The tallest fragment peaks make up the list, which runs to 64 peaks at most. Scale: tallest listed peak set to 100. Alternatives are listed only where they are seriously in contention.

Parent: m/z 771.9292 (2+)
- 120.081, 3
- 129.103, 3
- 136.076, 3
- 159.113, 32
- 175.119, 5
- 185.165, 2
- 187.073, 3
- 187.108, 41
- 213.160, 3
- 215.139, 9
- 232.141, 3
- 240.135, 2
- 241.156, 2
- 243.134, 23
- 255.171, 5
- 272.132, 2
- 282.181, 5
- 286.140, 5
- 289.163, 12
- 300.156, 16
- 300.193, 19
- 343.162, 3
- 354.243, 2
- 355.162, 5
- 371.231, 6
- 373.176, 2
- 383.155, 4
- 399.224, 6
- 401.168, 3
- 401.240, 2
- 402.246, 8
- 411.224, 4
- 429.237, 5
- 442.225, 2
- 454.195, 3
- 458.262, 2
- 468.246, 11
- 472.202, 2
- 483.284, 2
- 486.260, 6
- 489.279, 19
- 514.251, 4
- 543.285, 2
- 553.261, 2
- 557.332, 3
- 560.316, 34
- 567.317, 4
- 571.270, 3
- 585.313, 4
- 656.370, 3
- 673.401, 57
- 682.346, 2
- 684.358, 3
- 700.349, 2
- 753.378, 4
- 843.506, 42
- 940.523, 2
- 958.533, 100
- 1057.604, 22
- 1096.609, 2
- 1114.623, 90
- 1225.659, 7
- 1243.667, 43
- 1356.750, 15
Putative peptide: SVLEGVDAVIASIGGR, 99%
Modifications: none | Chemical formula: C66H115N19O23 | Calculated mass: 1541.8413 Da | Precursor error: +1.6 ppm | Bonds covered: 13 of 15 | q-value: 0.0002 | Neutral mass: 1541.844 Da
Ion assignments: a2+ at 159.113; y1+ at 175.119; internal VL-CO at 185.165; internal EG at 187.073; b2+ at 187.108; internal VL at 213.160; internal LE-CO at 215.139; y2+ at 232.141; internal LE at 243.134; b3-H2O+ at 282.181; internal EGV at 286.140; y3+ at 289.163; internal LEG at 300.156; b3+ at 300.193; internal GVDA at 343.162; internal VIAS at 371.231; internal VLEG at 399.224; internal EGVD at 401.168; a4+ at 401.240; y4+ at 402.246; b4-H2O+ at 411.224; b4+ at 429.237; a5+ at 458.262; b5-H2O+ at 468.246; b5+ at 486.260; y5+ at 489.279; y6-NH3+ at 543.285; y6+ at 560.316; b6-H2O+ at 567.317; y7-NH3+ at 656.370; y7+ at 673.401; b7-H2O+ at 682.346; b7+ at 700.349; b8-H2O+ at 753.378; y9+ at 843.506; y10-H2O+ at 940.523; y10+ at 958.533; y11+ at 1057.604; y12-H2O+ at 1096.609; y12+ at 1114.623; y13-H2O+ at 1225.659; y13+ at 1243.667; y14+ at 1356.750

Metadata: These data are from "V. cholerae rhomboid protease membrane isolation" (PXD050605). The material is from Vibrio cholerae O1 biovar El Tor str. N16961. Sample conditions: strain: N16961; material: membrane fraction; fraction: gel band 10. Digested with trypsin. Source instrument: Orbitrap Fusion Lumos.